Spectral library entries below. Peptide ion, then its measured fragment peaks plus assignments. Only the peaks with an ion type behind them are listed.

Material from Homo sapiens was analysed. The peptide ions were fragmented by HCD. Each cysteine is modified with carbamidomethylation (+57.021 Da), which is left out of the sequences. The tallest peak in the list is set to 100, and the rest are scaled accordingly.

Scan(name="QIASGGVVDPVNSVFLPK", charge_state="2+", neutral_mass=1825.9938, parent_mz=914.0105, mz=[101.0720, 120.0817, 129.1031, 147.1136, 169.1344, 197.1296, 202.0834, 214.1562, 224.1406, 225.1245, 226.1564, 242.1512, 244.1669, 273.1208, 295.1780, 296.1621, 301.1520, 311.1732, 313.1887, 357.2513, 382.2105, 383.1934, 400.2216, 440.2158, 497.2380, 504.3209, 514.2652, 585.3400, 595.3241, 596.3065, 613.3350, 644.3440, 690.4224, 804.4661, 809.4196, 905.0045, 1000.5886, 1115.6161, 1214.6851, 1313.7568, 1370.7753, 1427.7979, 1514.8296, 1585.8674], intensity=[9, 14, 13, 12, 9, 30, 7, 100, 13, 9, 11, 46, 73, 9, 17, 18, 14, 11, 31, 16, 10, 11, 11, 7, 44, 20, 8, 6, 8, 14, 12, 13, 7, 9, 15, 28, 77, 49, 53, 9, 12, 17, 21, 29], label=["a1+", "imm(F)", "y1-H2O+", "y1+", "int. PV-CO", "int. PV", "int. NS", "a2+", "b2-H2O+", "b2-NH3+", "y2-H2O+", "b2+", "y2+", "int. ASGG", "b3-H2O+", "b3-NH3+", "int. VNS", "int. PVN", "b3+", "y3+", "b4-H2O+", "b4-NH3+", "b4+", "b5-NH3+", "b6-NH3+", "y4+", "b6+", "a7+", "b7-H2O+", "b7-NH3+", "b7+", "int. PVNSVF", "y6+", "y7+", "b9-H2O+", "precursor-H2O++", "y9+", "y10+", "y11+", "y12+", "y13+", "y14+", "y15+", "y16+"])
Assignment confidence: 0.99

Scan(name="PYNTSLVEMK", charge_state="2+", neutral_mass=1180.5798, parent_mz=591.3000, mz=[129.1018, 130.0861, 136.0757, 147.1122, 173.1277, 185.1646, 201.1232, 213.1591, 233.1279, 261.1215, 278.1518, 375.1654, 389.1838, 407.1936, 506.2668, 619.3511, 807.4142, 904.4232, 921.4706, 1084.5293], intensity=[35, 11, 17, 33, 10, 56, 11, 10, 100, 11, 36, 9, 15, 9, 13, 10, 30, 11, 58, 28], label=["y1-H2O+", "y1-NH3+", "imm(Y)", "y1+", "int. SL-CO", "int. LV-CO", "int. SL", "int. LV", "a2+", "b2+", "y2+", "b3+", "y3-H2O+", "y3+", "y4+", "y5+", "y7+", "b8+", "y8+", "y9+"])
Assignment confidence: 0.90

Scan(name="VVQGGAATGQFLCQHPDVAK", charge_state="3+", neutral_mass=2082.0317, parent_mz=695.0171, mz=[147.1116, 159.0766, 171.1488, 186.0868, 199.1438, 218.1499, 228.1337, 317.2172, 327.2025, 358.1706, 529.2981, 666.3618, 700.3421, 750.8679, 777.3856, 786.3897, 878.9254, 933.9480, 934.4468, 1067.5298, 1214.5981, 1500.7147], intensity=[12, 8, 100, 34, 37, 11, 15, 13, 8, 8, 65, 17, 54, 28, 18, 16, 17, 11, 17, 33, 31, 14], label=["y1+", "int. TG", "a2+", "int. QG", "b2+", "y2+", "int. VQ", "y3+", "b3+", "int. ATGQ", "y5+", "y6+", "y12++", "y13++", "y7-NH3+", "y14++", "y17++", "y18-H2O++", "y18-NH3++", "y9+", "y10+", "y13+"])
Assignment confidence: 0.99

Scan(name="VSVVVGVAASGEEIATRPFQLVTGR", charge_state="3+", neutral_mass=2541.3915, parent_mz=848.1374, mz=[120.0810, 159.1135, 171.1491, 187.1071, 199.1442, 268.1653, 286.1751, 341.2199, 357.2490, 367.2342, 385.2441, 523.3269, 537.3162, 679.8964, 744.4130, 837.4461, 837.9540, 880.9683, 916.4848, 917.5052, 951.9965, 1001.5427, 1030.0535, 1079.5740, 1129.1208], intensity=[7, 4, 22, 11, 4, 74, 38, 10, 22, 33, 29, 11, 5, 6, 8, 22, 25, 12, 32, 12, 46, 11, 100, 42, 10], label=["imm(F)", "a2+", "int. VV-CO", "b2+", "int. VV", "b3-H2O+", "b3+", "int. QLV", "a4+", "b4-H2O+", "b4+", "b6-H2O+", "y9++", "y12++", "y13++", "y15++", "y15++ 13C", "y16++", "y17++", "y8+", "y18++", "y19++", "y20++", "y21++", "y22++"])
Assignment confidence: 0.99